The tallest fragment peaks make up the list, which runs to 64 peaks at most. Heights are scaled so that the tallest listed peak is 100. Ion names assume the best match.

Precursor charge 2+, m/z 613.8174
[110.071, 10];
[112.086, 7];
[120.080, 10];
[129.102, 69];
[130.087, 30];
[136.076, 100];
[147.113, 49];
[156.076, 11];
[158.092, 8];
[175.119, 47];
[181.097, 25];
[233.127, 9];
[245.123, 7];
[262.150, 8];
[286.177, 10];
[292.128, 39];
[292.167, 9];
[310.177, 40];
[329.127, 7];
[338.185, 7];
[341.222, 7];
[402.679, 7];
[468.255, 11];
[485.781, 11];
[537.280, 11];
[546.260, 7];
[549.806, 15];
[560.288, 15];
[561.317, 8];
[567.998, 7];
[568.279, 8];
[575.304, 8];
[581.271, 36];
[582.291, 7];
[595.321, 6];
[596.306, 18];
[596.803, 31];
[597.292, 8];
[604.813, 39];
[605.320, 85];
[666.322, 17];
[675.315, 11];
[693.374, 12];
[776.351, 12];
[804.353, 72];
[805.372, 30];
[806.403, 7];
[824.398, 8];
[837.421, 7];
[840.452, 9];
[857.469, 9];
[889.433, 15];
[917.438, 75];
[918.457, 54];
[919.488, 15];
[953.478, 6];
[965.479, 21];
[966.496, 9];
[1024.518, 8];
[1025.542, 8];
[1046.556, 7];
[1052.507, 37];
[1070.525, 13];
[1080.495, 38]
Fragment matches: imm R-NH3 = 112.086, imm F = 120.080, imm Y = 136.076, y1-NH3 = 158.092, y1 = 175.119, y2-NH3 = 245.123, y2 = 262.150, b2 = 292.128, y7^2+ = 468.255, y4 = 537.280, b4 = 561.317, parent-H2O^2+ = 604.813, y5 = 666.322, b6 = 837.421, b7 = 965.479, a8 = 1024.518, y8-NH3 = 1046.556, b8 = 1052.507
Likeliest peptide: YQLREFQSR - 99%
Modified residues: none | Theoretical neutral mass: 1225.6204 Da | Precursor mass error: -0.1 ppm | Order taken from the database: Y1-Q2, L3-R4

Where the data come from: The fragments were produced by HCD. No biological sample was used; the peptides were synthesised.